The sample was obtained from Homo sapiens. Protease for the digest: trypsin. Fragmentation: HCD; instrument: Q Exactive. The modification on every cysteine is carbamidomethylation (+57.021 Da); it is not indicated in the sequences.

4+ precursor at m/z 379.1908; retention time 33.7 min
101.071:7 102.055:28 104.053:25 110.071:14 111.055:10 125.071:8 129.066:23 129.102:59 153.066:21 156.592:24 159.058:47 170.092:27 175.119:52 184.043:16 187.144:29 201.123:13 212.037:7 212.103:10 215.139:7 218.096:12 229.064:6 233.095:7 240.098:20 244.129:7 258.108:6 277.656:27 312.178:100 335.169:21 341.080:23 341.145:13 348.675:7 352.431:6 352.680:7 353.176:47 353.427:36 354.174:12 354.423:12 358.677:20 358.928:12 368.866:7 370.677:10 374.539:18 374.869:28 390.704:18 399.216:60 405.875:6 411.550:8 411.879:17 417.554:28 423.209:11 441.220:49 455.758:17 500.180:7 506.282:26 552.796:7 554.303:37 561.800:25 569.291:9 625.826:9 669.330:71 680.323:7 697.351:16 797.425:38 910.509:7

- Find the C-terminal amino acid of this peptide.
  Arginine (R).

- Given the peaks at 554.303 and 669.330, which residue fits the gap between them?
  Delta = 115.027; match: aspartate (D) (residue mass 115.027).

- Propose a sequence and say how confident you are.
  NMEQTIKDLQ(+0.98)HR
Posterior probability: 0.99

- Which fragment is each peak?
  101.071 immonium Q, 102.055 immonium E, 104.053 immonium M, 110.071 immonium H, 156.592 y2^2, 175.119 y1, 187.144 internal TI-CO, 215.139 internal TI, 218.096 a2, 229.064 b2-NH3, 240.098 internal EQ-H2O, 244.129 internal KD, 258.108 internal EQ, 277.656 y4^2, 312.178 y2, 335.169 y5^2, 390.704 y6-NH3^2, 399.216 y6^2, 423.209 b7^2, 441.220 y3, 455.758 y7^2, 506.282 y8^2, 554.303 y4, 561.800 y9-NH3^2, 625.826 y10-H2O^2, 669.330 y5, 797.425 y6, 910.509 y7